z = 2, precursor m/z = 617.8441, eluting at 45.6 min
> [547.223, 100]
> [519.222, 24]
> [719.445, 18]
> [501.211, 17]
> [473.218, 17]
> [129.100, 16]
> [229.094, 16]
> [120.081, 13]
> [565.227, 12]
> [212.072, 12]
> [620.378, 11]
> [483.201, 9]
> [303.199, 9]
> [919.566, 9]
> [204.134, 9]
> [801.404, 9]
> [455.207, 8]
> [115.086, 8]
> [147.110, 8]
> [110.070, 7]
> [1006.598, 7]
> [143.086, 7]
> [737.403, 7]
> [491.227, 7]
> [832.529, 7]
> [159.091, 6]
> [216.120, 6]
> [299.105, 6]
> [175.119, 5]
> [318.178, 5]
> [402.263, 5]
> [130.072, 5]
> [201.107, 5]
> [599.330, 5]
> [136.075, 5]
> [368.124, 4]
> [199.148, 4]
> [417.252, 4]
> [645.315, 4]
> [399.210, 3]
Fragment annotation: 204.134 y2 +GK, 303.199 y3 +V, 402.263 y4 +V, 620.378 y6 +AF, 719.445 y7 +V, 832.529 y8 +I, 919.566 y9 +S, 1006.598 y10 +S, 229.094 b2 +NN, 417.252 internal-VAFV, 120.081 F immonium
Suggested sequence: NNSSIVAFVVGK
Estimated probability: 0.99
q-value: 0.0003
Residues whose order the peaks leave open: A7-F8, G11-K12

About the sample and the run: The peptides come from proteins digested with trypsin.